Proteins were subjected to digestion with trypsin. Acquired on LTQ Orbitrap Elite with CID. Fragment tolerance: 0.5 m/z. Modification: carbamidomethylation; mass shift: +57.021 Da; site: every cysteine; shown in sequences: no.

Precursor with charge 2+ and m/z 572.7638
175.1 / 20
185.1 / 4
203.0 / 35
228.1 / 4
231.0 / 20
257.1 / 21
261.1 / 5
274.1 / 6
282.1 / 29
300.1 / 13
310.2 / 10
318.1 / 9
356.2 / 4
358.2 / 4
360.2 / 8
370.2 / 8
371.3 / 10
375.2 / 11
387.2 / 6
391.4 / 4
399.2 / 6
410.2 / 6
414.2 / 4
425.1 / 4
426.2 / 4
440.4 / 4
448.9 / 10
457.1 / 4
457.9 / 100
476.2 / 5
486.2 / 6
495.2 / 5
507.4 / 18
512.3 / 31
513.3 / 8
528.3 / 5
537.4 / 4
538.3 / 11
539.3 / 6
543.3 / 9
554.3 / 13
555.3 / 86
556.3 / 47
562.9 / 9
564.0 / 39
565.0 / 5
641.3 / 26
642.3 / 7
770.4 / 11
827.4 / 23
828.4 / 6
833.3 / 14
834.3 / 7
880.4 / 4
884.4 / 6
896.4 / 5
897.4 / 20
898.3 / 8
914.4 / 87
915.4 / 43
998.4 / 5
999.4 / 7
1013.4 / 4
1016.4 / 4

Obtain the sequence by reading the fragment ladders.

The neutral mass is 1143.513 Da for the 2+ precursor at m/z 572.7638.

Series: y; read from: C-terminus; start: water plus a proton (19.018):
y2 261.1: +242.1 = a mass that would fit E + L/I, or K/Q + N
y3 375.2: +114.1 = N
y4 512.3: +137.1 = H
y5 641.3: +129.0 = E
y6 827.4: +186.1 = W
y7 914.4: +87.0 = S
y8 1013.4: +99.0 = V
Beyond the last y ion, up to the whole peptide (MH+): 131.1 = M

The b-ion series, read from the N-terminus, with a start of 1.007 (one proton):
b2 231.0: +230.0 = a mass that would fit D + D, or E + T, or M + V
b3 318.1: +87.1 = S
b(n) 770.4: +452.3 = an unread stretch
b(n) 884.4: +114.0 = N
b(n) 998.4: +114.0 = N
Difference between MH+ less water and the last b ion: 128.1 = K/Q

Record: peptide MVSWEHNNK, matched; mass 1143.513 Da, calculated. The masses do not tell K from Q, so that choice is not read from the ladders.

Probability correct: 0.99
Fragment matches: y7²⁺ = 457.9; y7 = 914.4; y7 13C = 915.4; prec-H2O²⁺ = 564.0; a2 = 203.0; y4 = 512.3; y5 = 641.3; y6 = 827.4; b2 = 231.0; y7-NH3 = 897.4; y8²⁺ = 507.4; b3-H2O = 300.1; b6 = 770.4; y3 = 375.2; y7-H2O²⁺ = 448.9; b3 = 318.1; y4 13C = 513.3; y7-NH3 13C = 898.3; y5 13C = 642.3; b7 = 884.4; y6 13C = 828.4; b4-H2O = 486.2; y7-H2O = 896.4; y2 = 261.1; b8 = 998.4; a4 = 476.2; y4-NH3 = 495.2; y6²⁺ = 414.2; y8 = 1013.4; y3-NH3 = 358.2